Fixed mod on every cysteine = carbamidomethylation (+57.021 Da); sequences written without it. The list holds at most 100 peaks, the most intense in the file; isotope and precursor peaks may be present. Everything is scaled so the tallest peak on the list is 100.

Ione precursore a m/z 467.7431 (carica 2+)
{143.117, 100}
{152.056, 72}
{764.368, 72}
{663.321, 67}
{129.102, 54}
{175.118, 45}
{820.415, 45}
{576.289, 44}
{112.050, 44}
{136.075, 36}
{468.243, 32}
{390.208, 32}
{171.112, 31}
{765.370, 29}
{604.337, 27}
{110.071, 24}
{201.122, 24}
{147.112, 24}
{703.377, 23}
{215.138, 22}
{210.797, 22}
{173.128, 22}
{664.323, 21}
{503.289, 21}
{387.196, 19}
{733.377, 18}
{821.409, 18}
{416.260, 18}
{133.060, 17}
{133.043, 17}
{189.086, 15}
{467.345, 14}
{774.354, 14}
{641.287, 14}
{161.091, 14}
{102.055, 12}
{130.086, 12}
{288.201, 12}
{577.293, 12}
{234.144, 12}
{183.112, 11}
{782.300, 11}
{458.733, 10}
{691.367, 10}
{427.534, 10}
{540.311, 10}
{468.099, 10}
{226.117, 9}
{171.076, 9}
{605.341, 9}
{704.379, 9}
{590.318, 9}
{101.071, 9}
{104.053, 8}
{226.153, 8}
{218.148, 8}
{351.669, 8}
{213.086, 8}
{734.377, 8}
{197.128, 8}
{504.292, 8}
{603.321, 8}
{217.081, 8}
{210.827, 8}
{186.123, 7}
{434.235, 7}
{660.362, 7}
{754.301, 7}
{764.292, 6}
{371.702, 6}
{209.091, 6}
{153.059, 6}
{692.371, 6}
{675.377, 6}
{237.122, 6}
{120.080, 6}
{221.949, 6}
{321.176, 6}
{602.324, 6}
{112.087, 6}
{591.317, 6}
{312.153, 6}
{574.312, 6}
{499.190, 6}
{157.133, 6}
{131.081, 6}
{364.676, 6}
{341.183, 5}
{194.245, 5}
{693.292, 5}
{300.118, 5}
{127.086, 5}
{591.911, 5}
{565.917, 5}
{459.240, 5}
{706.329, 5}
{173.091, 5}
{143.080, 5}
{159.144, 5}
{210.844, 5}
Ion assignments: y1 (175.12), y2 (288.20), y3 (416.26), y4 (576.29), y5 (663.32), y6 (764.37), b2 (171.11), b4-H2O (341.18), a2 (143.12), p-H2O++ (458.73), immonium Q (101.07), immonium R-NH3 (112.09), immonium C(cam) (133.04), y4 isotope (577.29), y5 isotope (664.32), y6 isotope (765.37)
Plausible peptides:
  GLTSCQLR [0.99]
PTMs: only the fixed ones
Monoisotopic mass: 933.4702 Da
Precursor mass error: +1.5 ppm
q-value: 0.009
Precursor neutral mass: 933.472 Da
Residues whose order the peaks leave open: G1-L2

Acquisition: Organism: Actinia fragacea. Sample details: extract: SDT buffer protein extract, trypsin digest. Proteolytic enzyme: trypsin. Instrument: Q Exactive HF.